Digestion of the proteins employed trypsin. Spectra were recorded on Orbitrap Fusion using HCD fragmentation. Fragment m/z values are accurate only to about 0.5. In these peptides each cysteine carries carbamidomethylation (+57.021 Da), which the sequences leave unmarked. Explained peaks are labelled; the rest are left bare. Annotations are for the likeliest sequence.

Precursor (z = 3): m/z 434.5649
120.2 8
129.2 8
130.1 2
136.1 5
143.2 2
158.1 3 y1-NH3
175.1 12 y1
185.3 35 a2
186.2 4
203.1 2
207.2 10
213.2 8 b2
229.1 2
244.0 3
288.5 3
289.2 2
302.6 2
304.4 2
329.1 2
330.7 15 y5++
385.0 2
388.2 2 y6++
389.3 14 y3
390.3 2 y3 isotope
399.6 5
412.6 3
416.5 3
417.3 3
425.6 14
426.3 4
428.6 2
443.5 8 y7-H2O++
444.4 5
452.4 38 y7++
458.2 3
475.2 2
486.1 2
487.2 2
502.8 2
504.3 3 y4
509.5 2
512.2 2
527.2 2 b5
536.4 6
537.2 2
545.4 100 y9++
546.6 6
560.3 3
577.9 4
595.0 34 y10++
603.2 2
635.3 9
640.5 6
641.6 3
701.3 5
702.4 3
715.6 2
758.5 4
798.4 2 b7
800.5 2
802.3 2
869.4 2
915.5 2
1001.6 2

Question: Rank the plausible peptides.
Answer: LVADQDRDTIR
Probability: 0.99

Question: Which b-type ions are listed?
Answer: b2, b5 and b7.

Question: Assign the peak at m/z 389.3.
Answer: The ion at m/z 389.3 is y3, corresponding to the last 3 residues (TIR), charge 1+.